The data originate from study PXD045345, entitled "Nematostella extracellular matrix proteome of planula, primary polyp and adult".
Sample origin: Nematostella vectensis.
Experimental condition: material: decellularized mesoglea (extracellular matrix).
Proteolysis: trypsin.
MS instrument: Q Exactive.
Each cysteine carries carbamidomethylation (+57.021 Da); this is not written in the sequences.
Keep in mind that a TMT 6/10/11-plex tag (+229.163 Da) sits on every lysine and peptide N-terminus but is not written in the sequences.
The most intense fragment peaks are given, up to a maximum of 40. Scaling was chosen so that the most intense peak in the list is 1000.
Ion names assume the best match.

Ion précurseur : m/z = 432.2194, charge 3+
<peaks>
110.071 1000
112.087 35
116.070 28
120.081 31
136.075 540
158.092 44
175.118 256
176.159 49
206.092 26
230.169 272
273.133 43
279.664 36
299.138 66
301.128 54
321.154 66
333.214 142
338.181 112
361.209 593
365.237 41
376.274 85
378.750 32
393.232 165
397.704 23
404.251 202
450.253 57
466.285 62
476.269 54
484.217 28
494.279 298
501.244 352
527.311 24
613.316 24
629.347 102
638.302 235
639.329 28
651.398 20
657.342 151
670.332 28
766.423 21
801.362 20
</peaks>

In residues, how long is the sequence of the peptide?
Residue count: 7.

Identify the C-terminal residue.
Residue: arginine (R).

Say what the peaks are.
imm. H (110.07) | imm. R-17 (112.09) | imm. Y (136.08) | y1-17 (158.09) | y1 (175.12) | cleaved tag (230.17) | internal-YH-28 (273.13) | internal-YH (301.13) | y2-17 (321.15) | y2 (338.18) | a1 (365.24) | b1 (393.23) | b4^2 (397.70) | a2 (466.29) | b2-18 (476.27) | y3-17 (484.22) | b2 (494.28) | y3 (501.24) | a3 (629.35) | y4 (638.30) | b3-18 (639.33) | b3 (657.34) | y5 (801.36)

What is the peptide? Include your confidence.
YTYHYYR (confidence 99%)

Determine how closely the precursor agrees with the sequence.
The error is +1.4 ppm, given a calculated m/z of 432.2188.

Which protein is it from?
Uncharacterized protein (NEMVEDRAFT_v1g208177, A7S7Y5), residues 744 to 750.